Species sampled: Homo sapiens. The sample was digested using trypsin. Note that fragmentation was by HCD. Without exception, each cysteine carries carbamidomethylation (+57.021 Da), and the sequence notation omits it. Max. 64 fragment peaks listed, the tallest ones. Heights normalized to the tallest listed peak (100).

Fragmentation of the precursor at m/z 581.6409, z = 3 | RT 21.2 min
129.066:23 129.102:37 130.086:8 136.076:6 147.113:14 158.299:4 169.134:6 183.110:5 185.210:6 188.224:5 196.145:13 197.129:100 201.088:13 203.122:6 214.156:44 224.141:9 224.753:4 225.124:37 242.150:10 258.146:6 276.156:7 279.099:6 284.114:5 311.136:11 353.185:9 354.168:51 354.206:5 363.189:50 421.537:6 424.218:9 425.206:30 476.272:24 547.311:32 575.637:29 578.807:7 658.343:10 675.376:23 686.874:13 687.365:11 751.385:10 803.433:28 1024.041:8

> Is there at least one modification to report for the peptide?
No reportable modification.

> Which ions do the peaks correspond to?
b3-NH3+ (354.17), y3+ (363.19), a2+ (214.16), b2-NH3+ (225.12), y1-H2O+ (129.10), y5+ (547.31), b4-NH3+ (425.21), parent-H2O+++ (575.64), y7+ (803.43), y4+ (476.27), y6+ (675.38), y1+ (147.11), y12++ (686.87), internal EA (201.09), y13++ (751.39), b2+ (242.15), y6-NH3+ (658.34), b2-H2O+ (224.14), b3-H2O+ (353.19), b4-H2O+ (424.22), y1-NH3+ (130.09), y2+ (276.16), y10-NH3++ (578.81), y2-H2O+ (258.15)

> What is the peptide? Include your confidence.
- QIEAQQNKQQAISEK 0.99

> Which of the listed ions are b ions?
b2.